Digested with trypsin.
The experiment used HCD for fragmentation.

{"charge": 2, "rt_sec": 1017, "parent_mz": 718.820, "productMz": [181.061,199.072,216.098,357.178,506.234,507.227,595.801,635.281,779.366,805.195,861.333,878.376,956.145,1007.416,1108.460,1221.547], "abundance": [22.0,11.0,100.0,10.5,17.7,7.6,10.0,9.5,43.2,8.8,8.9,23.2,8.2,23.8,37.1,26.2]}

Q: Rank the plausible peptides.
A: SQLTENEENNMK (prob. 99%)

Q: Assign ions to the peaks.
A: 199.072 (b2-17); 216.098 (b2); 506.234 (y4); 635.281 (y5); 861.333 (y7-17); 878.376 (y7); 1007.416 (y8); 1108.460 (y9); 1221.547 (y10)

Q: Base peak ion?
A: m/z: 216.098 | Ion: b2 | Description: the first 2 residues (SQ), charge 1+

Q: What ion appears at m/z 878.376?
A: m/z 878.376 is y7: the last 7 residues (NEENNMK), charge 1+.

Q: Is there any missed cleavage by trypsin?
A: It has none.

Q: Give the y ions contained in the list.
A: y4, y5, y7, y8, y9 and y10.